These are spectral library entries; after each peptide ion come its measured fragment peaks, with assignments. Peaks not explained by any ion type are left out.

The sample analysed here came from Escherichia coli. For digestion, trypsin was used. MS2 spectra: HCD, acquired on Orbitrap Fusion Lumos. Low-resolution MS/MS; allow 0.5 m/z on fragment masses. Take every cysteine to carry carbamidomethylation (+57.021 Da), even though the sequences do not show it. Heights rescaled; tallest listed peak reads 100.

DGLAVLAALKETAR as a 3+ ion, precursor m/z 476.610
(175.27,100) y1+
(258.22,63) a3+
(286.19,46) b3+
(329.20,35) y3-H2O+ or a4+
(347.24,37) y3+
(430.40,91) y8++
(486.70,67) y9++
(536.51,54) y10++
(604.33,59) y5+
(717.34,49) y6+
(788.46,61) y7+
(859.46,81) y8+
(860.47,45) y8+ isotope
(972.53,36) y9+
Assignment confidence: 99%